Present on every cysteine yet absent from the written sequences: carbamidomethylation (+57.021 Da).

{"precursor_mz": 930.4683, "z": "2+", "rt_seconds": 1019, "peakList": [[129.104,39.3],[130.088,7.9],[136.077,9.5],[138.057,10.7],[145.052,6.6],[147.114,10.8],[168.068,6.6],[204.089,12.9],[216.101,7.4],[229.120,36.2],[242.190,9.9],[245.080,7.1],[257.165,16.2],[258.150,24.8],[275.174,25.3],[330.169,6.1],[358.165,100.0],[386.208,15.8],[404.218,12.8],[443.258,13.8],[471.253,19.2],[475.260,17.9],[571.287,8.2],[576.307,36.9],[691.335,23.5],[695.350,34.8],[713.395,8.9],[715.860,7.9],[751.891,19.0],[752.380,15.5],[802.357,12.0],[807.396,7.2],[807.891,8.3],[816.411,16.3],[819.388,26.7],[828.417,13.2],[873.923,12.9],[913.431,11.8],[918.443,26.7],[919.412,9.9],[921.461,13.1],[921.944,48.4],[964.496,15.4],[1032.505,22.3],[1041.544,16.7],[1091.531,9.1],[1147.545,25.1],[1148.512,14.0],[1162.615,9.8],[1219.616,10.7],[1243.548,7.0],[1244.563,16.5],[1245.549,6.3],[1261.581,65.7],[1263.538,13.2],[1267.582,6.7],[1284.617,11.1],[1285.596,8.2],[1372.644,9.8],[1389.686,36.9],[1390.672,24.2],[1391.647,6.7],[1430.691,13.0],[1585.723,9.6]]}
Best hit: IDEIKNDNVQDTAEQK
Probability: 0.99
Modifications: none
Chemical formula: C76H126N22O32
Matched intensity: 79%
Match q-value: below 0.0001
Order taken from the database: none
Marked peaks:
- y1-18, 129.10
- y1-17, 130.09
- y1, 147.11
- b2, 229.12
- internal-IK, 242.19
- internal-DE, 245.08
- y2-18, 257.17
- y2-17, 258.15
- y2, 275.17
- a3, 330.17
- b3, 358.17
- y3-18, 386.21
- y3, 404.22
- a4, 443.26
- b4, 471.25
- y4, 475.26
- y5, 576.31
- y6, 691.34
- y12^2+, 695.35
- b6, 713.40
- y13^2+, 751.89
- y7-17, 802.36
- y14-18^2+, 807.40
- y14-17^2+, 807.89
- y14^2+, 816.41
- y7, 819.39
- b7, 828.42
- y15^2+, 873.92
- y8, 918.44
- precursor-18^2+, 921.46
- precursor-17^2+, 921.94
- y9, 1032.51
- b9, 1041.54
- y10, 1147.55
- y11-18, 1243.55
- y11-17, 1244.56
- y11, 1261.58
- b11-17, 1267.58
- b11, 1284.62
- y12-17, 1372.64
- y12, 1389.69
- b14, 1585.72

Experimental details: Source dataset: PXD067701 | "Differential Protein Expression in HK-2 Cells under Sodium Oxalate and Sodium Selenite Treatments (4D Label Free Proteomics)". Sample origin: Homo sapiens. Experimental condition: strain: HK-2; material: cells. Proteolysis was carried out with trypsin. Instrument and fragmentation method: Q Exactive, HCD.